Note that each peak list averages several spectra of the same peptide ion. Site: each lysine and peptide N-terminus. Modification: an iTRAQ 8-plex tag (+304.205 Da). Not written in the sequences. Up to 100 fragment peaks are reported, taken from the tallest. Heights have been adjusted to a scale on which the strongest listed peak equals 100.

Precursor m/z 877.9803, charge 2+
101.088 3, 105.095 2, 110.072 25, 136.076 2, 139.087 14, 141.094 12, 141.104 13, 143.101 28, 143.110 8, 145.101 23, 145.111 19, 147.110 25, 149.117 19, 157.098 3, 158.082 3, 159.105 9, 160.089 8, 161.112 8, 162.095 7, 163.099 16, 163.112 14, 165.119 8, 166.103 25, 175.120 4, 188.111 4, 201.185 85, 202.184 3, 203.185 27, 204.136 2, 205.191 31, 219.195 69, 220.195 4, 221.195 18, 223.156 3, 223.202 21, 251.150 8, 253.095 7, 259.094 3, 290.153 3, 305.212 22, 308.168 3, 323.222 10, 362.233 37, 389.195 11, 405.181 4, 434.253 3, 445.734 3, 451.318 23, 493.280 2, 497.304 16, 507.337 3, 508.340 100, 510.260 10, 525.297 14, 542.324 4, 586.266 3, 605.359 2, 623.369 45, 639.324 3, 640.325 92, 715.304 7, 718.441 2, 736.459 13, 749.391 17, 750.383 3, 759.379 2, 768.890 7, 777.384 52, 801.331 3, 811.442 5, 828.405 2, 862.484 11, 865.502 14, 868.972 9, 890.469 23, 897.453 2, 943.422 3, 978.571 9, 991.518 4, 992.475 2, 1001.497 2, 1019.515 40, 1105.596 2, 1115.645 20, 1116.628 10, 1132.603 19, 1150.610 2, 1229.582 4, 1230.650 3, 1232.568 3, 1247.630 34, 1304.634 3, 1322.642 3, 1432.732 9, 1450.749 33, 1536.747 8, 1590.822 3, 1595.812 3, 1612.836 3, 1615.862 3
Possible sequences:
  GYDHLELN(deam)GK	99%
Bond coverage: 9 of 9
Protein's organism: Escherichia coli
Order taken from the database: none
Identified fragments: 110.072 = imm H; 136.076 = imm Y; 223.156 = HL-CO internal; 251.150 = HL internal; 253.095 = DH internal; 305.212 = tag ion; 362.233 = b(1); 445.734 = b(5)^2; 451.318 = y(1); 493.280 = HLEL internal; 497.304 = a(2); 508.340 = y(2); 510.260 = b(6)^2; 525.297 = b(2); 605.359 = y(3)-H2O; 623.369 = y(3); 640.325 = b(3); 718.441 = y(4)-H2O; 736.459 = y(4); 749.391 = a(4); 750.383 = a(4)+i; 759.379 = b(4)-H2O; 777.384 = b(4); 862.484 = a(5); 865.502 = y(5); 868.972 = precursor-H2O^2; 890.469 = b(5); 978.571 = y(6); 991.518 = a(6); 1001.497 = b(6)-H2O; 1019.515 = b(6); 1115.645 = y(7); 1132.603 = b(7); 1229.582 = b(8)-H2O; 1230.650 = y(8); 1247.630 = b(8); 1304.634 = b(9)

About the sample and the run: Species sampled: Escherichia coli. Spectra were acquired by HCD fragmentation.